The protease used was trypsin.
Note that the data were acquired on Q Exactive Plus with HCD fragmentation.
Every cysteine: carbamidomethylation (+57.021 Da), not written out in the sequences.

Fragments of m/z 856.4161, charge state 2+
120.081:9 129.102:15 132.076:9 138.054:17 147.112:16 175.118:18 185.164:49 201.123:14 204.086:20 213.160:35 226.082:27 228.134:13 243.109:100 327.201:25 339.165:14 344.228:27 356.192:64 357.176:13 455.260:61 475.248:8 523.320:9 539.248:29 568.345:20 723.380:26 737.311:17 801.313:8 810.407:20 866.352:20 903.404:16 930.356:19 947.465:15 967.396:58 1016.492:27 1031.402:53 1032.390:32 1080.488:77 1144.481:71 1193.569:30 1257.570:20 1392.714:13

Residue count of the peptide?
The peptide is 15 residues long.

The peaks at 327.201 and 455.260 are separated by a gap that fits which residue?
Peak-to-peak difference 128.059; matches glutamine (Q), residue mass 128.059.

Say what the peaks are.
y1 = 147.112, y5 = 539.248, y7 = 801.313, y8 = 930.356, y9 = 1031.402, y10 = 1144.481, y11 = 1257.570, b2 = 213.160, b3 = 327.201, b4 = 455.260, b5 = 568.345, y1-H2O = 129.102, y5-CH4SO = 475.248, y7-CH4SO = 737.311, y8-CH4SO = 866.352, y9-CH4SO = 967.396, y10-CH4SO = 1080.488, y11-CH4SO = 1193.569, a2 = 185.164, int(INQ) = 356.192

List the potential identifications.
VINQILTEM[Oxidation]DGM[Oxidation]STK 99%

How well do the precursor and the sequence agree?
The m/z should be 856.4157 in theory, so the error is +0.5 ppm.

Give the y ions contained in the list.
y1, y5, y7, y8, y9, y10 and y11.

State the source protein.
Transitional endoplasmic reticulum ATPase (Vcp, Q01853), residues 600 to 614.